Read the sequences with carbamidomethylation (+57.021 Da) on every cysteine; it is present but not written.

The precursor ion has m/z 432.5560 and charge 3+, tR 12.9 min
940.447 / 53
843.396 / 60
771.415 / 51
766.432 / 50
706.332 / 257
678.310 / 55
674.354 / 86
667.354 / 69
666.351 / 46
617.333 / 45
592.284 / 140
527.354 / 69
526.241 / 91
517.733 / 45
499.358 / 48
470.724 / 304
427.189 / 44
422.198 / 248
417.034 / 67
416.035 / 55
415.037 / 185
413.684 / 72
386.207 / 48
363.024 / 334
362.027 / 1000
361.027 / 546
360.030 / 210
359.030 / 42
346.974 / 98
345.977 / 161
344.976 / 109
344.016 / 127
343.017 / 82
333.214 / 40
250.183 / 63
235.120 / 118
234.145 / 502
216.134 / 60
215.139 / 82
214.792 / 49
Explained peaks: 592.284 (y4), 706.332 (y5), 843.396 (y6), 422.198 (y6++), 940.447 (y7), 470.724 (y7++), 413.684 (y6-NH3++), 526.241 (y8-H2O++)
Candidates, best first:
1. ILEPHNGK[Lactyl]CR (40%)
Precursor neutral mass: 1294.646 Da

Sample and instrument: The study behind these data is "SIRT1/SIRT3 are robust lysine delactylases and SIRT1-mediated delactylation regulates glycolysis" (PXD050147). The analysed material came from Homo sapiens. Sample details: strain: HepG2; material: cells; health: hepatoblastoma; genotype: SIRT1 knockout; extract: lysine lactylation peptide enrichment (pan anti-Kla). Proteins were proteolysed with trypsin. Note that the data were acquired on Q Exactive HF with HCD fragmentation.